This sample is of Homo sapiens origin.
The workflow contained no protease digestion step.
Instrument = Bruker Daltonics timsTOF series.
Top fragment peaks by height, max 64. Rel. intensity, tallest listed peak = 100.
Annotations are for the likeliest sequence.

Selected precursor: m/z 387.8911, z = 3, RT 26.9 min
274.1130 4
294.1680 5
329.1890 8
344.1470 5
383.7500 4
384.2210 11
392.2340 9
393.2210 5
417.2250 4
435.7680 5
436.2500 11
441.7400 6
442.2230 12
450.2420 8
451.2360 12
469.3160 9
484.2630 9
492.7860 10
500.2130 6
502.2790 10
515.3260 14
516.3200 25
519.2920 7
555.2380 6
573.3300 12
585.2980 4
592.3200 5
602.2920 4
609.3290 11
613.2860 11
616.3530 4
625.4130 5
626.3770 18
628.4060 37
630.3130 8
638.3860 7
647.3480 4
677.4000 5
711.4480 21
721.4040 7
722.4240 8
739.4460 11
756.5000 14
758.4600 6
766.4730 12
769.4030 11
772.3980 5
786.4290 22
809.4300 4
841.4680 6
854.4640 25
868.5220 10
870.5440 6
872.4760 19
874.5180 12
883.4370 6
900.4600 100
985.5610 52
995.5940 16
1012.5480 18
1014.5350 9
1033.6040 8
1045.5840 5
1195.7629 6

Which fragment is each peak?
y4 = 515.3260, y5 +L = 628.4060, y6 +K = 756.5000, y7 +N = 870.5440, y8 +Y = 1033.6040, b5 = 647.3480, b2-H2O = 274.1130, b5-NH3 = 630.3130, b6-H2O^2 = 393.2210, b7-NH3 = 900.4600, b7-H2O^2 = 450.2420, b8-H2O = 1012.5480, internal YNKL = 519.2920

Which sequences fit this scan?
- QYNKLRNLL, probability 99%

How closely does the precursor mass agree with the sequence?
Referenced to the computed m/z of 387.8961, the error is -13.0 ppm.

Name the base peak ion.
At m/z 900.4600 the ion is b7-NH3, which denotes the first 7 residues (QYNKLRN), charge 1+ after loss of ammonia.